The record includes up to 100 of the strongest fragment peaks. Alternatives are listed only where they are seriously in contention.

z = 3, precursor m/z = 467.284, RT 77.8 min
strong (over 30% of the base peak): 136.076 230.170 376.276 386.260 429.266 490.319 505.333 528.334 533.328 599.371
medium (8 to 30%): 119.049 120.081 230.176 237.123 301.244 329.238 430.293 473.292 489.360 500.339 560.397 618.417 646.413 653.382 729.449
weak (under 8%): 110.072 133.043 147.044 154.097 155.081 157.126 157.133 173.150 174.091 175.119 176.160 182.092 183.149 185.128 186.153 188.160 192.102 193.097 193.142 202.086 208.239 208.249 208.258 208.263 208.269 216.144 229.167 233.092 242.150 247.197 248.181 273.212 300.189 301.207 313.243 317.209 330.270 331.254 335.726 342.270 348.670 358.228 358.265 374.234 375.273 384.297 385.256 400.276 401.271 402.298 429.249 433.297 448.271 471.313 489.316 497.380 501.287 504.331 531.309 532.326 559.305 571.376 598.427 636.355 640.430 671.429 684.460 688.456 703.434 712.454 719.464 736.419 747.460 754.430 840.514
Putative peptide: (tmt)-VGFITYNK(tmt) (almost certain, 99%)
Modifications: a TMT 6/10/11-plex tag on the N-terminus and a TMT 6/10/11-plex tag on K8
Formula: C61[13C]8H108N12[15N]2O16
Calculated monoisotopic mass: 1398.8277 Da
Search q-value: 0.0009
Peak annotations: y1 at 376.276 | y2 at 490.319 | y3 at 653.382 | y4 at 754.430 | b1 at 329.238 | b2 at 386.260 | b3 at 533.328 | b4 at 646.413 | b5 at 747.460 | y2-NH3 at 473.292 | y3-NH3 at 636.355 | y4-H2O at 736.419 | b5-H2O at 729.449 | a1 at 301.244 | a2 at 358.265 | a3 at 505.333 | a4 at 618.417 | a5 at 719.464 | imm F at 120.081 | imm Y at 136.076 | whole tag at 230.170
Probable co-eluting peptide: (tmt)-AGAVALQALK(tmt) [z=3] - b2 at 358.228 | b3 at 429.266 | y2 at 489.360 | b4 at 528.334 | y3 at 560.397 | b5 at 599.371 | y4 at 688.456 | b6 at 712.454 | b7 at 840.514

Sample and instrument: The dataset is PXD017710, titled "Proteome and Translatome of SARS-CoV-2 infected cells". Species: Homo sapiens. Recorded for this sample: run type: fraction series; material: cells; fraction: 7. Digestion enzyme: trypsin. The peptide ions were fragmented by HCD; the mass spectrometer was Q Exactive HF.